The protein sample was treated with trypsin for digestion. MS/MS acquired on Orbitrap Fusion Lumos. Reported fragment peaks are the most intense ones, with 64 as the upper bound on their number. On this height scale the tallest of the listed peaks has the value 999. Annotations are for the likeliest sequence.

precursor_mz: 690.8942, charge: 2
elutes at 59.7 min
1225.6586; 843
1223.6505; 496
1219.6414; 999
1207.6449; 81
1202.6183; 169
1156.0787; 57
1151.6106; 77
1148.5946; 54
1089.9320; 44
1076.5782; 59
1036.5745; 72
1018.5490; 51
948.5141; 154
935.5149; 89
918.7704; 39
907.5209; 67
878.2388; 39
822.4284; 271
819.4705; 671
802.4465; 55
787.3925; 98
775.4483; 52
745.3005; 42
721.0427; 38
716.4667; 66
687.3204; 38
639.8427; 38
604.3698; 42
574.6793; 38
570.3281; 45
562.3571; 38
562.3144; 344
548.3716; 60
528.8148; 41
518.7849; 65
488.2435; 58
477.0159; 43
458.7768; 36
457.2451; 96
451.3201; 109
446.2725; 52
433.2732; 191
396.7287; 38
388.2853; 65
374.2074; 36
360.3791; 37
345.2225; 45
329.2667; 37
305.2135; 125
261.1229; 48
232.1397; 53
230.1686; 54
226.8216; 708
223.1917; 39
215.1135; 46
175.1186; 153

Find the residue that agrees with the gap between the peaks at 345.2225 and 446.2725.
They sit 101.0500 apart, and that matches threonine (T) (residue mass 101.0477).

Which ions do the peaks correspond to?
175.1186 -> y1, 232.1397 -> y2, 345.2225 -> y3, 446.2725 -> y4, 819.4705 -> y7, 948.5141 -> y8, 433.2732 -> b1, 562.3144 -> b2, 822.4284 -> b4, 935.5149 -> b5, 215.1135 -> y2-NH3, 802.4465 -> y7-NH3, 1018.5490 -> b6-H2O, 907.5209 -> a5, 374.2074 -> int(PYI), 305.2135 -> cleaved tag

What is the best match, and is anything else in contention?
(+304.21)-QEPYITLGR - 0.99

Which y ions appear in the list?
y1, y2, y3, y4, y7 and y8.

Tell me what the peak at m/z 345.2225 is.
The peak at m/z 345.2225 belongs to y3, i.e. the last 3 residues (LGR), charge 1+.

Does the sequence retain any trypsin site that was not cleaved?
No missed cleavages.

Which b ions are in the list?
b1, b2, b4 and b5.